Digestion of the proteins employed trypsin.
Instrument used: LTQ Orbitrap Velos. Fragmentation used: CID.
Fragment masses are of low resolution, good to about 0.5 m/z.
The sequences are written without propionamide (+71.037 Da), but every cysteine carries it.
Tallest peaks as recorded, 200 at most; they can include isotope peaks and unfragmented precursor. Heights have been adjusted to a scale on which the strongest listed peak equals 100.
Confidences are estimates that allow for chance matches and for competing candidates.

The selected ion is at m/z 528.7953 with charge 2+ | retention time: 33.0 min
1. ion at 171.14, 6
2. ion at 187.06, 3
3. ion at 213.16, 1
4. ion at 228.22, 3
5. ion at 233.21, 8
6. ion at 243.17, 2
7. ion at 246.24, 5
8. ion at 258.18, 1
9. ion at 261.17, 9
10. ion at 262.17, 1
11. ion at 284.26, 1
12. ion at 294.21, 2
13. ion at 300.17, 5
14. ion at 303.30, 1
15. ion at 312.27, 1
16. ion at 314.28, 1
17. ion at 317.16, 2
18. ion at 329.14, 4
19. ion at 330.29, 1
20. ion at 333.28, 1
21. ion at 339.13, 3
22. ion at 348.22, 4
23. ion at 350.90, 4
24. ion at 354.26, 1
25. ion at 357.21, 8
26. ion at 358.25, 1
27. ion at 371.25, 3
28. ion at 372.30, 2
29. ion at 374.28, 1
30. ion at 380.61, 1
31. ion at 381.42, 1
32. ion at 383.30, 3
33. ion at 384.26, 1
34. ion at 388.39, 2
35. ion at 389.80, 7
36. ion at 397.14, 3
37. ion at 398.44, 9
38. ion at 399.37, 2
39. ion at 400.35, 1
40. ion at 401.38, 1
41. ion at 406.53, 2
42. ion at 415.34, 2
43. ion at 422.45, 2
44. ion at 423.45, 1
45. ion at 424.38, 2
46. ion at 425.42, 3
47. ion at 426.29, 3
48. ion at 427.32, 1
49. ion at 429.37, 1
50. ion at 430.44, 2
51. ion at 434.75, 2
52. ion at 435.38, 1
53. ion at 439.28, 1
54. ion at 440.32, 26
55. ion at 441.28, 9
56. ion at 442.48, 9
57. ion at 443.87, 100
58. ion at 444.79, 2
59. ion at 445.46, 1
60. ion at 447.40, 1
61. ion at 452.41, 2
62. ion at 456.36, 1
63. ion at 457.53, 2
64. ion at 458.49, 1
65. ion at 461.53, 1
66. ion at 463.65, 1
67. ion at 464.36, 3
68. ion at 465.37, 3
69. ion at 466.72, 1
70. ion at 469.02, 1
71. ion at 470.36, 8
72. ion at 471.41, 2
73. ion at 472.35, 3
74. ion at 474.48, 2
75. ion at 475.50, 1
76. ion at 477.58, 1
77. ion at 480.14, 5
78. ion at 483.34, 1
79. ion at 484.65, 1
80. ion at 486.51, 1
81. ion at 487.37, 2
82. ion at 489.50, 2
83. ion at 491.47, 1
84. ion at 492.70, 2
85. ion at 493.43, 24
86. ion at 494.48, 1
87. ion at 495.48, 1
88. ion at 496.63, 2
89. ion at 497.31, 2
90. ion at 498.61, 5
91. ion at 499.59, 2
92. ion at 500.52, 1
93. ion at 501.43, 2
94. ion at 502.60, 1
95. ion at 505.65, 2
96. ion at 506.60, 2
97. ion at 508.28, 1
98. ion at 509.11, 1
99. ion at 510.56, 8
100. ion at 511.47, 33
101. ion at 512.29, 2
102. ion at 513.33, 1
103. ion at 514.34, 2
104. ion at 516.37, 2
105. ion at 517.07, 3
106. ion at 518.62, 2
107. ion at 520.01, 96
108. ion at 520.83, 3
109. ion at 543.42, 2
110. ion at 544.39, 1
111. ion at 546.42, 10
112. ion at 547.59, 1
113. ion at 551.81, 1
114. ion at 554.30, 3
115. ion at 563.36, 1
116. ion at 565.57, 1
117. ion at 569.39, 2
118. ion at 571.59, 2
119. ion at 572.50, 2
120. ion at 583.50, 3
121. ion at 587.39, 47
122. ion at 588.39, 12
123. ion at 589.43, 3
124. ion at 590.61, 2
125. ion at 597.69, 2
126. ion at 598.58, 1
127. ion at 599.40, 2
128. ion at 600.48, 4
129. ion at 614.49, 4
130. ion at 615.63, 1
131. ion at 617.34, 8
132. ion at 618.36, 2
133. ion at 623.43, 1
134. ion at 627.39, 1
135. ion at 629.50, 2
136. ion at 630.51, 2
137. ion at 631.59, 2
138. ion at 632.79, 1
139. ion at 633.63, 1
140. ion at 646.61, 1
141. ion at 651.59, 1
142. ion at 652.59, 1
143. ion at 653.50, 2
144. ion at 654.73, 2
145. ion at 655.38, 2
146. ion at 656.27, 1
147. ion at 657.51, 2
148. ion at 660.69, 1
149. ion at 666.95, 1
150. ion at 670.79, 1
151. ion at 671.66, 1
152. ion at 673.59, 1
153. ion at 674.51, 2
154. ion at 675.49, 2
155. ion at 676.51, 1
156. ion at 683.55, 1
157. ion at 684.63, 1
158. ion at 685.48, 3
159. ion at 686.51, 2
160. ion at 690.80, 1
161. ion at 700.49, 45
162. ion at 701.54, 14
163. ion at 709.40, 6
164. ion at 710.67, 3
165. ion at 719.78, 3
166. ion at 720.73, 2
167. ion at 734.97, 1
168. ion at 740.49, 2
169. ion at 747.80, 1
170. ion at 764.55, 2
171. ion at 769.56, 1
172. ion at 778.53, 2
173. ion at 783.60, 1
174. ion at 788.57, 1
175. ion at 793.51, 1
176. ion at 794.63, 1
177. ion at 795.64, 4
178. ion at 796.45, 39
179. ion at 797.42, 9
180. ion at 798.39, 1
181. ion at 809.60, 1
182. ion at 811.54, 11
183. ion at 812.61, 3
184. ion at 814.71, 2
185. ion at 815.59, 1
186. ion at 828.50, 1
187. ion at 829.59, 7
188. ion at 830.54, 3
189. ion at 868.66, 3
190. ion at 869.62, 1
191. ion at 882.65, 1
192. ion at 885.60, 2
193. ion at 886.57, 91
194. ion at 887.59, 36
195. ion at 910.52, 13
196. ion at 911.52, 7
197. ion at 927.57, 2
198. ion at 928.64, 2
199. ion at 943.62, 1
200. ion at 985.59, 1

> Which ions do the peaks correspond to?
246.24 y2 +VK; 383.30 y3 +H; 440.32 y4 +G; 587.39 y5 +F; 700.49 y6 +L; 829.59 y7 +E; 886.57 y8 +G; 443.87 y8++; 493.43 y9++ +V; 171.14 b2 +AV; 357.21 b4 +GE; 470.36 b5 +L; 617.34 b6 +F; 910.52 b9 +GHV; 569.39 y5-H2O; 339.13 b4-H2O; 452.41 b5-H2O; 329.14 a4; 811.54 b8 or y7-H2O; 520.01 p-H2O++; 358.25 b4 isotope; 384.26 y3 isotope; 441.28 y4 isotope; 471.41 b5 isotope; 588.39 y5 isotope; 618.36 b6 isotope; 701.54 y6 isotope; 830.54 y7 isotope; 887.59 y8 isotope; 911.52 b9 isotope

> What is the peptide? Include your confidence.
AVGELFGHVK
ID confidence: 99%
Other possibilities: none

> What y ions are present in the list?
y2, y3, y4, y5, y6, y7, y8 and y9.